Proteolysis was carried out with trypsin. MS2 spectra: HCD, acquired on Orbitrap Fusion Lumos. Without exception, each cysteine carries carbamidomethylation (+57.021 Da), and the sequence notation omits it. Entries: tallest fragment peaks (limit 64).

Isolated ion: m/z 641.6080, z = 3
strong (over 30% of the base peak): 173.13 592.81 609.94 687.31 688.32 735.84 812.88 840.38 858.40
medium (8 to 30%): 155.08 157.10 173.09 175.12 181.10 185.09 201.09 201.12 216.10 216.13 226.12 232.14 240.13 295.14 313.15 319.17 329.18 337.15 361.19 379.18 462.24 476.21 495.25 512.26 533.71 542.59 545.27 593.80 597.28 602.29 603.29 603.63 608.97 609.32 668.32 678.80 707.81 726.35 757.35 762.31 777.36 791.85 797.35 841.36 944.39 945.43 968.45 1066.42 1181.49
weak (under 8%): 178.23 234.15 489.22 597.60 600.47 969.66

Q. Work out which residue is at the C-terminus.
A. Arginine [R].

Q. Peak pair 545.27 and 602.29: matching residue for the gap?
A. That is a gap of 57.02, so it matches glycine (G) (residue mass 57.02).

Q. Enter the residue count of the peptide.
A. Peptide length = 17 residues.

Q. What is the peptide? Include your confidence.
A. EAAT(ph)PPREQTCGPEGSR - confident

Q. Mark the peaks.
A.
173.09	a2
175.12	y1
201.09	b2
216.10	y4-NH3^2
319.17	y3
545.27	y5
602.29	y6
678.80	y12-NH3^2
687.31	y12^2
735.84	y13^2
777.36	y14-H3PO4^2
812.88	y15-H3PO4^2

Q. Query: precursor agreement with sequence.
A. The error is +1.7 ppm relative to the theoretical m/z of 641.6069.

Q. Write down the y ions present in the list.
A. y1, y3, y5, y6, y12 and y13.

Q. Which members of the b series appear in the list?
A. b2.